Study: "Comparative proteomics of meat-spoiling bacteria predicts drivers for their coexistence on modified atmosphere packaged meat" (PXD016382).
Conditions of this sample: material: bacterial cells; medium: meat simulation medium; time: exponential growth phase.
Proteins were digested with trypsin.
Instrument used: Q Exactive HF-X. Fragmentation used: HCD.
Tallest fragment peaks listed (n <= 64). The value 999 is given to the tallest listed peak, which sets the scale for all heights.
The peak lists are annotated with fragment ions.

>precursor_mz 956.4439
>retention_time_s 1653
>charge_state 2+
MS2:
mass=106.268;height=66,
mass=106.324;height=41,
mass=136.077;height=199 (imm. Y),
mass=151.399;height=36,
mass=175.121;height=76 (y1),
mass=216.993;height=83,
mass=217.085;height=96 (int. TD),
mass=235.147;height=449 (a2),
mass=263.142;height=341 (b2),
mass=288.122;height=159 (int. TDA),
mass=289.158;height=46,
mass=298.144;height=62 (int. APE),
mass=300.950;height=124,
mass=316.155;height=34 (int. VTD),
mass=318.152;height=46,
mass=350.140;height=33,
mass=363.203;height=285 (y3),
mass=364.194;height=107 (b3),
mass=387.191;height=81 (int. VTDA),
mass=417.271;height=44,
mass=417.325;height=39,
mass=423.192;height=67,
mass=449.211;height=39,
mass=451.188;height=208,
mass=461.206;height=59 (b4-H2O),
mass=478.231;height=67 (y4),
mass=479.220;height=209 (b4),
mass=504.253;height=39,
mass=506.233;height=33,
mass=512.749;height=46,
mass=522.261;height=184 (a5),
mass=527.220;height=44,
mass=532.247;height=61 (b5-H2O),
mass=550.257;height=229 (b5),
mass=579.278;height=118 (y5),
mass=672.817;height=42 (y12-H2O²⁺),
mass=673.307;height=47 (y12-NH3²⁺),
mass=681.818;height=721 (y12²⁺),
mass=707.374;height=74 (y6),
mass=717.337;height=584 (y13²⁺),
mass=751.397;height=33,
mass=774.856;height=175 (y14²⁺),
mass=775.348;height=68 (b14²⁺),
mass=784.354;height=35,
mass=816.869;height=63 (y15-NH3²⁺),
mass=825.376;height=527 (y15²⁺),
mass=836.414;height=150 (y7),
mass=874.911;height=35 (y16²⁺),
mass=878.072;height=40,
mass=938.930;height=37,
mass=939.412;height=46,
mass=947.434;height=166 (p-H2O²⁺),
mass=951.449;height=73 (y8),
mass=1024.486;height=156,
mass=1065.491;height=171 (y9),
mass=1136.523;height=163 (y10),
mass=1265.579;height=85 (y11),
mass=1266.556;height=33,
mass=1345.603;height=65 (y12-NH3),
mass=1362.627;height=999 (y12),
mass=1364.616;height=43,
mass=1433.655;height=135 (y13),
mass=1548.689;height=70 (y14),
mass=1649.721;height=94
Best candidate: YVTDAPEANDEKTDSTR (prob. 0.99)
PTMs: none | Formula: C78H122N22O34 | Calculated monoisotopic mass: 1910.8494 Da | Precursor error: +12.5 ppm | Matched intensity: 82% | Bond coverage: 15 of 16 | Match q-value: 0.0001 | Neutral mass: 1910.873 Da